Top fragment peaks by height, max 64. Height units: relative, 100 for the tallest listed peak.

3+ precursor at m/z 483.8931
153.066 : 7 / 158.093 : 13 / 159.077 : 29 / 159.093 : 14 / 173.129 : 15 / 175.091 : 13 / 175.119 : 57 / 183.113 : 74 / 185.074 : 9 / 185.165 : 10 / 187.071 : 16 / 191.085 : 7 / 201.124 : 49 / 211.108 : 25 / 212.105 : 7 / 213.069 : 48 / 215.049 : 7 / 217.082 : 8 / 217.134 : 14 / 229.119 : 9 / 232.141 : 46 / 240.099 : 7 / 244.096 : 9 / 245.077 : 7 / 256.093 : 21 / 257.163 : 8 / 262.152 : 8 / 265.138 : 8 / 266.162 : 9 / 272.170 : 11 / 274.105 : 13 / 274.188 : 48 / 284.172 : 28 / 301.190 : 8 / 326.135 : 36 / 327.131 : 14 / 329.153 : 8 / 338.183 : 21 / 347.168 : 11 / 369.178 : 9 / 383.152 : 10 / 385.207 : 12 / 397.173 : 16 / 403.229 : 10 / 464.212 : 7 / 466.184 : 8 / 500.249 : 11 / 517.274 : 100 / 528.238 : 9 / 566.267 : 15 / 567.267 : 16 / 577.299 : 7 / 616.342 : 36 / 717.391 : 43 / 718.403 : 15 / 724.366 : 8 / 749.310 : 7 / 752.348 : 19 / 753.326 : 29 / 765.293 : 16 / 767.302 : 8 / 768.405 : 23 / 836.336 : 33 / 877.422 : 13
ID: EVDASAC[Carbamidomethyl]TVNEVR [very high, 99%]
Mods: carbamidomethylation on C7; Chemical formula: C57H96N18O24S; Theoretical neutral mass: 1448.6566 Da; Precursor error: +0.6 ppm; Matched intensity: 41%; Bond coverage: 8 of 12; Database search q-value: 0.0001; Order taken from the database: E1-V2, D3-A6
Annotated peaks: 158.09 is y1-NH3; 175.12 is y1; 201.12 is a2; 211.11 is b2-H2O; 229.12 is b2; 256.09 is internal-DAS-H2O; 257.16 is y2-NH3; 274.11 is internal-DAS; 274.19 is y2; 326.14 is b3-H2O; 397.17 is b4-H2O; 403.23 is y3; 500.25 is y4-NH3; 517.27 is y4; 616.34 is y5; 717.39 is y6; 877.42 is y7

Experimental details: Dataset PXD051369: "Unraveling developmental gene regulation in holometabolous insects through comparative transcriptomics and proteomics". The biological source of the sample is Bombyx mori. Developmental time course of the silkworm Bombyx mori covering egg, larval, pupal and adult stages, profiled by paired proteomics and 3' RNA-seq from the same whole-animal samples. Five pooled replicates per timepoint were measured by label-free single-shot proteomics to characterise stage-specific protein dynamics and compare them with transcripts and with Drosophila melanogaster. Sample conditions: material: whole animal; time: egg, freshly laid (white); stage: egg. Protease used: trypsin. Acquisition: HCD on Orbitrap Exploris 480.